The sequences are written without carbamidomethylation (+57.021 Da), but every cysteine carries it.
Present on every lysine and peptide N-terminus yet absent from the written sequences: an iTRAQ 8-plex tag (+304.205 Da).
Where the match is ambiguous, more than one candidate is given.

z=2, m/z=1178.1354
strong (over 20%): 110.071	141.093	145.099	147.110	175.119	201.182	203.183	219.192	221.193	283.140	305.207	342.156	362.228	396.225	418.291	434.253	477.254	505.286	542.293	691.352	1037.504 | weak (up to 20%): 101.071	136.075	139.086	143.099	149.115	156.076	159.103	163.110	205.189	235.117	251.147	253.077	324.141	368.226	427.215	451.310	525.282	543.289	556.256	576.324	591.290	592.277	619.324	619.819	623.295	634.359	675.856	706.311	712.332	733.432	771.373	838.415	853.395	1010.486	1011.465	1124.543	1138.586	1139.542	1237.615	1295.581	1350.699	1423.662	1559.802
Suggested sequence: EAADFTAQVIVLNHPGQIQ 99%
Modifications: only the fixed ones | Monoisotopic mass: 2354.2537 Da | Bonds covered: 10 of 18 | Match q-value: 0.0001 | Observed mass: 2354.256 Da | Order not shown by the fragments: T6-A7, V11-H14, P15-Q19
Peak annotations: 101.07 = imm(Q); 110.07 = imm(H); 283.14 = internal-PGQ; 305.21 = whole tag; 434.25 = b1; 505.29 = b2; 542.29 = y5; 576.32 = b3; 691.35 = b4; 838.42 = b5; 1010.49 = b7; 1138.59 = b8; 1237.62 = b9; 1350.70 = b10

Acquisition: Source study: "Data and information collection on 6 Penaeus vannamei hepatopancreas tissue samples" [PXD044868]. This sample is of Penaeus vannamei origin. Conditions of this sample: material: hepatopancreas; treatment: white spot syndrome virus infection; time: 12 h post infection. Enzyme: trypsin. For these measurements the instrument was Q Exactive HF.